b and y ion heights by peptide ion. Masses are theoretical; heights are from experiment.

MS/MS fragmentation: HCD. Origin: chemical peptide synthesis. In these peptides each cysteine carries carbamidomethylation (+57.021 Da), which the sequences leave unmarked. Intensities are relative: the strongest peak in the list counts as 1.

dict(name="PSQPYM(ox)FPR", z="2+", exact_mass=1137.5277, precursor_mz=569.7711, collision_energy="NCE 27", mz_values=np.array([175.119,185.092,272.172,313.151,365.173,410.203,413.699,419.240,477.729,521.245,566.276,573.267,720.302,729.339,826.392,867.371,954.450,1041.482]), intensity_values=np.array([0.01,0.09,0.06,0.18,0.03,0.01,0.10,0.05,0.04,0.01,0.03,0.01,0.01,0.04,1.00,0.01,0.10,0.18]), ann=["y_1","b_2","y_2","b_3","y_5^2","b_4","y_6^2","y_3","y_7^2","y_8^2","y_4","b_5","b_6","y_5","y_6","b_7","y_7","y_8"])

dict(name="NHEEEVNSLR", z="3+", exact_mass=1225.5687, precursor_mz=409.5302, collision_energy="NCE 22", mz_values=np.array([175.119,188.121,245.143,252.109,255.601,288.203,294.677,320.122,369.656,375.235,381.152,426.678,470.194,489.278,510.194,588.346,639.237,738.305,852.348]), intensity_values=np.array([0.05,0.01,0.05,0.07,0.01,0.07,0.05,0.07,0.01,0.32,0.06,0.01,0.01,1.00,0.19,0.08,0.96,0.12,0.01]), ann=["y_1","y_3^2","y_4^2","b_2","b_4^2","y_2","y_5^2","b_5^2","b_6^2","y_3","b_3","b_7^2","b_8^2","y_4","b_4","y_5","b_5","b_6","b_7"])

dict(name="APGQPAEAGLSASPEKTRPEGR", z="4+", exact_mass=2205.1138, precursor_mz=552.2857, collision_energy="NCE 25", mz_values=np.array([169.097,226.119,232.140,354.177,357.196,386.207,409.886,422.243,438.897,476.592,495.599,519.278,522.267,535.291,562.292,578.807,585.971,614.326,614.337,618.322,651.310,657.842,661.008,680.015,712.366,714.384,722.347,742.894,778.413,779.368,842.934,892.452,926.979]), intensity_values=np.array([0.10,0.04,0.02,0.26,0.04,0.05,0.05,0.02,0.26,0.06,0.11,0.10,0.03,0.47,0.04,0.26,0.02,0.27,0.27,1.00,0.07,0.68,0.04,0.32,0.07,0.07,0.06,0.08,0.06,0.25,0.03,0.09,0.03]), ann=["b_2","b_3","y_2","b_4","y_9^3","y_10^3","y_11^3","y_7^2","y_12^3","y_13^3","y_14^3","y_15^3","b_6","y_9^2","y_16^3","y_10^2","y_17^3","y_11^2","y_5","y_18^3","b_7","y_12^2","y_19^3","y_20^3","y_21^3","y_13^2","b_8","y_14^2","y_15^2","b_9","y_16^2","b_10","y_18^2"])

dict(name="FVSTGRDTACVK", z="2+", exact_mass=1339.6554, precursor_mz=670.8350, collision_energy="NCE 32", mz_values=np.array([147.113,246.181,247.144,334.176,406.212,468.233,477.249,504.251,547.767,578.297,597.301,648.346,763.373,864.421,906.446,935.458,1007.494,1094.526,1095.489,1193.594,1194.557]), intensity_values=np.array([0.76,0.42,0.51,0.08,0.22,0.04,0.06,0.05,0.48,0.28,0.20,0.05,0.28,0.09,0.10,0.44,0.11,1.00,0.97,0.08,0.41]), ann=["y_1","y_2","b_2","b_3","y_3","b_9^2","y_4","y_9^2","y_10^2","y_5","y_11^2","b_6","b_7","b_8","y_8","b_9","y_9","y_10","b_10","y_11","b_11"])

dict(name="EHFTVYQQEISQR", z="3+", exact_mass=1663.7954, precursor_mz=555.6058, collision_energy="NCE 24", mz_values=np.array([252.150,303.178,380.701,390.210,453.211,503.294,526.262,581.762,614.293,632.336,760.395,777.357,905.415,1162.516]), intensity_values=np.array([0.09,0.14,0.12,0.96,0.34,1.00,0.12,0.26,0.69,0.99,0.79,0.60,0.30,0.20]), ann=["y_4^2","y_2","y_6^2","y_3","b_7^2","y_4","y_8^2","b_9^2","b_5","y_5","y_6","b_6","b_7","b_9"])

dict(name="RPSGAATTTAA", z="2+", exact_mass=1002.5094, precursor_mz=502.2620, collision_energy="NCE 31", mz_values=np.array([161.092,321.172,469.252,540.289,641.337,742.384,843.432]), intensity_values=np.array([0.79,0.85,0.31,1.00,0.64,0.54,0.96]), ann=["y_2","b_7^2","b_5","b_6","b_7","b_8","b_9"])

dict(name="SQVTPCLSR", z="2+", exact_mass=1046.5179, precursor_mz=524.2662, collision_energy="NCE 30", mz_values=np.array([175.119,216.098,262.151,315.166,316.663,367.187,375.235,416.214,535.266,632.318,733.366,832.435]), intensity_values=np.array([0.17,0.96,0.03,0.21,0.09,0.03,0.02,0.08,0.03,1.00,0.74,0.92]), ann=["y_1","b_2","y_2","b_3","y_5^2","y_6^2","y_3","b_4","y_4","y_5","y_6","y_7"])